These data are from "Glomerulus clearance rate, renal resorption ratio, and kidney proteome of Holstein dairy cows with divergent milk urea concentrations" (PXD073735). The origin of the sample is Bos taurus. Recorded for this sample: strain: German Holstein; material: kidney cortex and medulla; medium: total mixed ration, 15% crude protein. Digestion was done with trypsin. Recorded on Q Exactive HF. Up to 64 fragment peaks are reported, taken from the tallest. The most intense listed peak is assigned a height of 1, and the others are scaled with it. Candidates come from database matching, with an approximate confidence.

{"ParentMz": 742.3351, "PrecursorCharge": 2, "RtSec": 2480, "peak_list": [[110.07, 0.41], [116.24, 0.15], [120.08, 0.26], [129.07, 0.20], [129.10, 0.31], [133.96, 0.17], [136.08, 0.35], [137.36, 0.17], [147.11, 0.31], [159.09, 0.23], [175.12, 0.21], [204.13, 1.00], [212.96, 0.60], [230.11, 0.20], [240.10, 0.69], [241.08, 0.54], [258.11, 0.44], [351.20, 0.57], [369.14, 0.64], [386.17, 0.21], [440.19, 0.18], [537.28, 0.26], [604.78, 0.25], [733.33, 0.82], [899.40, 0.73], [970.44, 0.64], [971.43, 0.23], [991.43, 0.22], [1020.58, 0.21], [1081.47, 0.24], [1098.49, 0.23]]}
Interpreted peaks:
imm. F	120.08
y1-H2O+	129.10
y1+	147.11
imm. W	159.09
y2+	204.13
a2+	230.11
b2-H2O+	240.10
b2-NH3+	241.08
b2+	258.11
y3+	351.20
b3-NH3+	369.14
b3+	386.17
y4+	537.28
y10-H2O++	604.78
p-H2O++	733.33
y7+	899.40
y8+	970.44
y9-NH3+	1081.47
y9+	1098.49
Peptide call: QEQQASC[Propionamide]TWFGK 0.99
PTMs: propionamide on C7
Elemental formula: C64H94N18O21S
Cleavages seen: 8 of 11
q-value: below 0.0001